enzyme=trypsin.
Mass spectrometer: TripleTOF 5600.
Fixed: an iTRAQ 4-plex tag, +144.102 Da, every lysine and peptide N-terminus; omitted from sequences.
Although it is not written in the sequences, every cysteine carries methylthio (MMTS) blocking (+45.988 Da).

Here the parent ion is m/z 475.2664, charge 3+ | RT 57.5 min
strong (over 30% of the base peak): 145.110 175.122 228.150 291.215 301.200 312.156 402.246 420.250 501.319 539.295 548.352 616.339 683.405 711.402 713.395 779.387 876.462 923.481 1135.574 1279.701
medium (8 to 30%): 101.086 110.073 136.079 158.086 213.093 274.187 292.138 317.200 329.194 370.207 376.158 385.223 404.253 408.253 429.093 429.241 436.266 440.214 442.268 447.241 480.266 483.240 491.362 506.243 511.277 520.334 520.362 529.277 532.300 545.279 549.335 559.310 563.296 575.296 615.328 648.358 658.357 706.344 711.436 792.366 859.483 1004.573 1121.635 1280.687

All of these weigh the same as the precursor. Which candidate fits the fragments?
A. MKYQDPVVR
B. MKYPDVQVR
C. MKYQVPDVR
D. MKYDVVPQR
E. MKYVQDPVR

Choice B (MKYPDVQVR). Ion types: b and y; matched: 6 for A, 10 for B, 6 for C, 6 for D and 6 for E.

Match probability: 99%
Peak annotations: 145.110 = intact tag; 175.122 = y1; 274.187 = y2; 312.156 = int PDV; 385.223 = y3-NH3; 402.246 = y3; 440.214 = int PDVQ; 501.319 = y4; 520.362 = a2; 548.352 = b2; 616.339 = y5; 683.405 = a3; 711.402 = b3; 713.395 = y6; 876.462 = y7; 923.481 = b5